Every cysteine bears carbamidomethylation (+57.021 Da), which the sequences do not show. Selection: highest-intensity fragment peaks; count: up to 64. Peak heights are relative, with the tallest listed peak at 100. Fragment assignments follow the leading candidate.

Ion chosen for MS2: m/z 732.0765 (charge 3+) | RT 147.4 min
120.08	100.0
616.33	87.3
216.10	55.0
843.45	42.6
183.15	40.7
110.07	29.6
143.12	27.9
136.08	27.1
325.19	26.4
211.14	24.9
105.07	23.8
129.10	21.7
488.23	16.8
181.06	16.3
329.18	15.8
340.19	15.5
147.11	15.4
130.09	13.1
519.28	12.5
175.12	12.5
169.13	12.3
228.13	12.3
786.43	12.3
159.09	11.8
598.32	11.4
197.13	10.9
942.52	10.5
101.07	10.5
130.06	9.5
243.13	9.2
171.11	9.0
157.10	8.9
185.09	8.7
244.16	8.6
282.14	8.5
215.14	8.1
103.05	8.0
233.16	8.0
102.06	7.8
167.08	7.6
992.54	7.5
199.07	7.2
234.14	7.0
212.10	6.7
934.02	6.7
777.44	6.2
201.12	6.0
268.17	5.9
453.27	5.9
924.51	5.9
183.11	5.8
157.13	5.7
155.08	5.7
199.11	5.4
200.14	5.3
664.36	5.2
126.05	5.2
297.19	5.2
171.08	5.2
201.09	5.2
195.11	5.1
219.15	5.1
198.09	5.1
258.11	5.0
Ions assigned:
mz,ion
147.11,y1 +K
234.14,y2 +S
519.28,y5 +PST
616.33,y6 +P
786.43,y8 +GL
843.45,y9 +G
942.52,y10 +V
216.10,b2 +SQ
329.18,b3 +L
992.54,b9
129.10,y1-H2O
130.09,y1-NH3
598.32,y6-H2O
924.51,y10-H2O
198.09,b2-H2O
199.07,b2-NH3
143.12,internal GL-CO
157.10,internal VG
167.08,internal PS-H2O
171.11,internal GL
183.15,internal LP-CO
185.09,internal PS
195.11,internal PP
200.14,internal IN-CO
211.14,internal LP
212.10,internal NP
215.14,internal LE-CO
228.13,internal IN
243.13,internal LE
268.17,internal GLP
282.14,internal PPS
325.19,internal PIN
340.19,internal PLE
453.27,internal PLEL
664.36,internal PINPLE
101.07,immonium Q
102.06,immonium E
120.08,immonium F
Candidate peptides:
- SQLPINPLELFVGGLPPSTSK - almost certain, 99%
Modifications: none | Monoisotopic mass: 2193.2045 Da | Matched intensity: 72% | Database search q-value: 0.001 | Order not shown by the fragments: S1-Q2, P4-E9, L10-F11, G14-L15, P17-T19

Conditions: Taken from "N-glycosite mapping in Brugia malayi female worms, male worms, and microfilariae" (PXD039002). The sample was sourced from Brugia malayi. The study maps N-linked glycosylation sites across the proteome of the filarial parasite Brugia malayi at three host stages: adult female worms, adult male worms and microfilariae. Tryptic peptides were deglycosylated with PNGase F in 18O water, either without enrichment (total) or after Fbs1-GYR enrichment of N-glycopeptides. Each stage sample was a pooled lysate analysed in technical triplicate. Sample details: material: microfilariae; time: microfilariae; treatment: PNGase F deglycosylation in 18O water; extract: total tryptic peptides (no enrichment). Protease: trypsin. The instrument in this experiment was Q Exactive; ions were fragmented by HCD.